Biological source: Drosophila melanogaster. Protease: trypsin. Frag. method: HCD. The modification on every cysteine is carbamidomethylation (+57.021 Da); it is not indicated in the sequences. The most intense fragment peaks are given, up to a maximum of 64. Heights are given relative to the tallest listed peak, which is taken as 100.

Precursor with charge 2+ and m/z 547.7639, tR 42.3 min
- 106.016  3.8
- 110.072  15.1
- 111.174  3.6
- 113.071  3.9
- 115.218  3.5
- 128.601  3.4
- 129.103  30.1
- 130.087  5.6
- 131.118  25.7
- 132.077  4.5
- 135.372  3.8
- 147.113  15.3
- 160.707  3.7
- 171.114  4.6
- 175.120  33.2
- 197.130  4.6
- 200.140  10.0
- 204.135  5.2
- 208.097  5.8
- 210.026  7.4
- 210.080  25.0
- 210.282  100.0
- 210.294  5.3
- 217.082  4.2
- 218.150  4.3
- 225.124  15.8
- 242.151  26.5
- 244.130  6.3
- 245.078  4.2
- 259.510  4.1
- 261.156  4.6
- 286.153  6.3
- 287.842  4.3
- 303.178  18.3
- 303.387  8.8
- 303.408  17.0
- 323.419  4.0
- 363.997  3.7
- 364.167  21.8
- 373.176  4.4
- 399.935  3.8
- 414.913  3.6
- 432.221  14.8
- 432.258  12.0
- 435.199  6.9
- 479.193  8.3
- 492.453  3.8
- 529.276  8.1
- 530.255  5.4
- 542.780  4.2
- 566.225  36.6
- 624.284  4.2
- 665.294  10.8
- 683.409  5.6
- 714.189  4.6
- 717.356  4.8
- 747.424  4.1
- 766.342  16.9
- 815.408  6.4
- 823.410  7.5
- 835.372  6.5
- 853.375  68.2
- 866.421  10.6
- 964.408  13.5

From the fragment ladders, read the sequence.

Precursor m/z 547.7639, charge 2+, neutral mass 1093.513 Da.

Reading the y ions from the C-terminus, with water plus a proton (19.018) as the start:
y1 147.113: +128.095 = K
y2 204.135: +57.022 = G
y3 364.167: +160.032 = C(+57.02)
y4 479.193: +115.026 = D
y5 566.225: +87.032 = S
y6 665.294: +99.069 = V
y7 766.342: +101.048 = T
y8 853.375: +87.033 = S
Gap between the last y ion and the whole peptide (MH+): 241.15 = a gap (could be L/I + Q, in either order)

Sequence with mass gaps: [241.15 Da]STVSDCGK.

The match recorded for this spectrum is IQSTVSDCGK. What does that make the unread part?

241.15 = IQ (calculated 241.143)
The peptide's calculated mass is 1093.507 Da.

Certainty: secure
Ions assigned: 853.375 = y8 | 566.225 = y5 | 129.103 = y1-H2O | 242.151 = b2 | 364.167 = y3 | 766.342 = y7 | 225.124 = b2-NH3 | 147.113 = y1 | 964.408 = y9-NH3 | 665.294 = y6 | 479.193 = y4 | 130.087 = y1-NH3 | 204.135 = y2